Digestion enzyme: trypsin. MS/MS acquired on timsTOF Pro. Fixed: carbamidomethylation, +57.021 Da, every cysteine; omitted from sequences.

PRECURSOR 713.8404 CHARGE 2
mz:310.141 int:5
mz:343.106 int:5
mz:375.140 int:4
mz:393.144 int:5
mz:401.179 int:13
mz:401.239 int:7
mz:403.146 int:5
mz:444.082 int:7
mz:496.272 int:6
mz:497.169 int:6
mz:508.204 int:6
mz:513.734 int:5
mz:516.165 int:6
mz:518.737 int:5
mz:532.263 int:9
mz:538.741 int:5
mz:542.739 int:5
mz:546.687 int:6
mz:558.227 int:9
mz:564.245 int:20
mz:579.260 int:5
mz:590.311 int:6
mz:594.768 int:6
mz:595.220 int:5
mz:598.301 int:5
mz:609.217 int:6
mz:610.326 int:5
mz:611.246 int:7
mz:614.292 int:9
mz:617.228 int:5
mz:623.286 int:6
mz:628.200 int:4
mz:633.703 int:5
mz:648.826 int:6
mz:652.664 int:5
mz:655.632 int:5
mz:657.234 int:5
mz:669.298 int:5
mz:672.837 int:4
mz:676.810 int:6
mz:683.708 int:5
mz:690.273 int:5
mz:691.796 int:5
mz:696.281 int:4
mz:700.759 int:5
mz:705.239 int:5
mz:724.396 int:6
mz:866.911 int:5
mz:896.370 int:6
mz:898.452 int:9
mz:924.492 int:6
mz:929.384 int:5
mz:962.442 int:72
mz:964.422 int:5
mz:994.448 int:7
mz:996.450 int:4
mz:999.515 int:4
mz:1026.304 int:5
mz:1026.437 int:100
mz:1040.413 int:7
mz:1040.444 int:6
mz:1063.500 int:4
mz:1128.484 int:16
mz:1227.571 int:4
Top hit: VTVTPEM[+15.9949]M[+15.9949]PSFR (probable, 90%)
Modified residues: oxidation on M7 and oxidation on M8 | Calculated monoisotopic mass: 1425.6632 Da | Precursor mass error: +2.1 ppm | Explained intensity: 37% | Backbone bonds with an ion: 3 of 11 | Precursor neutral mass: 1425.666 Da | Residues whose order the peaks leave open: V1-V3, E6-R12
Labelled peaks:
ion	m/z
b4	401.239
y9^2	564.245
y7	929.384
y8-CH4SO	962.442
y8	1026.437